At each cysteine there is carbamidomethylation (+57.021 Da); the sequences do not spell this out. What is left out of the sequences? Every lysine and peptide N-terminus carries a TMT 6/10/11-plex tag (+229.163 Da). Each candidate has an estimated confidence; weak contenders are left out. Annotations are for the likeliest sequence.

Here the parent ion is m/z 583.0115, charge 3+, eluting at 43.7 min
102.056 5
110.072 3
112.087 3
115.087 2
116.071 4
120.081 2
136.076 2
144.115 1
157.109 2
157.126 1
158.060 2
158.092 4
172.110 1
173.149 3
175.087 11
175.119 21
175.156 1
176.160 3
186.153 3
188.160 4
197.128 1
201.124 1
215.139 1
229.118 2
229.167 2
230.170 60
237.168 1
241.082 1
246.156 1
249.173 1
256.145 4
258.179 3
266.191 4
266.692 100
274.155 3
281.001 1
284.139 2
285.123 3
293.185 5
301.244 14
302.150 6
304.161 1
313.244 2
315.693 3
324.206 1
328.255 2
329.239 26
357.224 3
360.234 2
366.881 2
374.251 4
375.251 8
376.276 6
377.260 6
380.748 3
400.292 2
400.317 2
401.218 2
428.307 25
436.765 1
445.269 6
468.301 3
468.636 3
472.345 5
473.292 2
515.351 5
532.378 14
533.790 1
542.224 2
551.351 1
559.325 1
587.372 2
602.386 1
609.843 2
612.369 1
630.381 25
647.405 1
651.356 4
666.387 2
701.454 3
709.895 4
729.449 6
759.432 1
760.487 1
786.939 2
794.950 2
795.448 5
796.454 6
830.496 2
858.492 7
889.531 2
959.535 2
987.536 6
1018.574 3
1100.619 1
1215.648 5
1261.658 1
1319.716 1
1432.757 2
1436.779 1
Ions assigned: [(175.119, "y1 +R"), (532.378, "y2 +K"), (266.692, "y2++"), (647.405, "y3 +D"), (324.206, "y3++"), (760.487, "y4 +I"), (380.748, "y4++"), (889.531, "y5 +E"), (445.269, "y5++"), (1018.574, "y6 +E"), (559.325, "y7++ +V"), (1319.716, "y8 +W[Oxidation]"), (709.895, "y9++ +V"), (329.239, "b1 +V"), (428.307, "b2 +V"), (630.381, "b3 +W[Oxidation]"), (729.449, "b4 +V"), (858.492, "b5 +E"), (987.536, "b6 +E"), (1100.619, "b7 +I"), (1215.648, "b8 +D"), (157.109, "y1-H2O"), (158.092, "y1-NH3"), (515.351, "y2-NH3"), (258.179, "y2-NH3++"), (315.693, "y3-NH3++"), (651.356, "y8-H2O++"), (612.369, "b3-H2O"), (301.244, "a1"), (400.317, "a2"), (602.386, "a3"), (701.454, "a4"), (830.496, "a5"), (959.535, "a6"), (201.124, "internal-VE-CO"), (229.118, "internal-VE"), (274.155, "internal-VW[Oxidation]-CO"), (302.150, "internal-VW[Oxidation]"), (401.218, "internal-VW[Oxidation]V"), (473.292, "internal-DK"), (102.056, "immonium E"), (112.087, "immonium R-NH3"), (230.170, "intact tag")]
Ranked matches: {"VVW[Oxidation]VEEIDKR": "about even, 45%", "VVW[Oxidation]VEELDKR": "about even, 45%"}

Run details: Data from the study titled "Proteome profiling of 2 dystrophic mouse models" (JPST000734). Source organism: Mus musculus. The sample: strain: C57BL/6 background; material: tibialis anterior muscle; health: mixed: healthy and Duchenne muscular dystrophy models; time: 16 weeks of age; multiplexed genotypes: wild type, mdx, mdx52 (3 mice each); fraction: IEF fraction 66. The protease here was trypsin. Instrument: Q Exactive (fragmentation by HCD).